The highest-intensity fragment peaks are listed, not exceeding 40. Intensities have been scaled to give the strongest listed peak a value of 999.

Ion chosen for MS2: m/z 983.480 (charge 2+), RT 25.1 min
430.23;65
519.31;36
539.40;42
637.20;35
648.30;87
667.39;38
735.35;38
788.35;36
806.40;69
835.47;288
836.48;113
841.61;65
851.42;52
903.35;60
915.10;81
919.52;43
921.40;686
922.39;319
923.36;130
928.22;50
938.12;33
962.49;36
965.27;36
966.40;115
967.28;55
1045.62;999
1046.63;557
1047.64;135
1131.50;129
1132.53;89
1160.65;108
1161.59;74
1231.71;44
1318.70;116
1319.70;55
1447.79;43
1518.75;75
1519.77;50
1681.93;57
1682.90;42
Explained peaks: 430.23 = b3-18; 519.31 = b4; 539.40 = y4; 648.30 = b5; 667.39 = y6; 735.35 = b6; 788.35 = b7-18; 806.40 = b7; 835.47 = y8; 836.48 = y8 iso1; 841.61 = y16^2; 903.35 = b8-18; 915.10 = y17^2; 921.40 = b8; 922.39 = b8 iso1; 1045.62 = y10; 1046.63 = y10 iso1; 1131.50 = b10; 1132.53 = b10 iso1; 1160.65 = y11; 1161.59 = y11 iso1; 1231.71 = y12; 1318.70 = y13; 1319.70 = y13 iso1; 1447.79 = y14; 1518.75 = y15; 1519.77 = y15 iso1; 1681.93 = y16; 1682.90 = y16 iso1
ID: HFYAESADPLPAGAHQVR
Certainty: 0.99
Modified residues: none | Calculated mass: 1964.9493 Da | Intensity explained: 86% | Backbone bonds with an ion: 11 of 17 | Protein's organism: Mycobacterium tuberculosis | Neutral mass: 1964.945 Da

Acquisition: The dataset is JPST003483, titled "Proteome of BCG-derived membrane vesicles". Organism: Mycobacterium tuberculosis variant bovis BCG. Sample details: strain: BCG; material: membrane vesicles; extract: SDS-PAGE in-gel tryptic digest. The sample was digested using trypsin. Which instrument? LTQ Orbitrap Velos Pro. Fragment tolerance: 0.5 m/z.